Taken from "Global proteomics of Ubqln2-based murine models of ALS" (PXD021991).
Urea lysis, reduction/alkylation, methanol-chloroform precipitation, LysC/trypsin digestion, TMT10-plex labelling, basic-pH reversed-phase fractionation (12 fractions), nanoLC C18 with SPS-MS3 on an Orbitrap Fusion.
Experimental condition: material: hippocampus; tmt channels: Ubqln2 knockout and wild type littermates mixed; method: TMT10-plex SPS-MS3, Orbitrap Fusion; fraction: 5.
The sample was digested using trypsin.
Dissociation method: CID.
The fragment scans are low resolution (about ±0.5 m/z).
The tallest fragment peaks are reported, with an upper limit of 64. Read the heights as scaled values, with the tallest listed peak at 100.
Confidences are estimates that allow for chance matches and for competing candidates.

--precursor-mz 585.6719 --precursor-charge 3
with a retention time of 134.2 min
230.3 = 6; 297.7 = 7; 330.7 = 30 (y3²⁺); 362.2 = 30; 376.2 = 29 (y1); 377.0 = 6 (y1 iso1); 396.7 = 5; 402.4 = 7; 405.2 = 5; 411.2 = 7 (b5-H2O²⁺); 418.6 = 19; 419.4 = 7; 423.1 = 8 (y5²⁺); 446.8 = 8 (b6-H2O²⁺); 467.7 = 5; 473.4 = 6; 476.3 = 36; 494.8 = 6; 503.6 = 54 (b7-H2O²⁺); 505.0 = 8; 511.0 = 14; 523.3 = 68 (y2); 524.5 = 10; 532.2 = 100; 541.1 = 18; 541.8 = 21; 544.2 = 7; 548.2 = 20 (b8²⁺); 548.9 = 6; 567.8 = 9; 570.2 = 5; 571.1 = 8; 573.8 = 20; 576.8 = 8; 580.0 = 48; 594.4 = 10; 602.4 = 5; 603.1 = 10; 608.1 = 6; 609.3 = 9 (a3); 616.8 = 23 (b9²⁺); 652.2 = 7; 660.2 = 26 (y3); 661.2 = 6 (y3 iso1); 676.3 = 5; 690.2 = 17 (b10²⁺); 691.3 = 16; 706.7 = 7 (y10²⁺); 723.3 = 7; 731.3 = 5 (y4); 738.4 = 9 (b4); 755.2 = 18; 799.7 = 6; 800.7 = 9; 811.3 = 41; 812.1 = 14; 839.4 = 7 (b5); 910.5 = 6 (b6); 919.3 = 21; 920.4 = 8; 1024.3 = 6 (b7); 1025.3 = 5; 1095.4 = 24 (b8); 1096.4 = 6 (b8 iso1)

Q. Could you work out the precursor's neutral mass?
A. First m/z − 1.00728, then × 3: 1753.994 Da.

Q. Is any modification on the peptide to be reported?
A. Yes, it is modified: a TMT 6/10/11-plex tag on the N-terminus and a TMT 6/10/11-plex tag on K11.

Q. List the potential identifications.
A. (+229.16)-LFFTTANAHFK(+229.16) [confident, 99%]

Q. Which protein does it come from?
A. DmX-like protein 2 (DMXL2, Q8TDJ6, Homo sapiens), residues 1884 to 1894; it is shared, with other genes numbering 1.

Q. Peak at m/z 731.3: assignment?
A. Ion y4 is the peak at m/z 731.3: the last 4 residues (AHFK), charge 1+.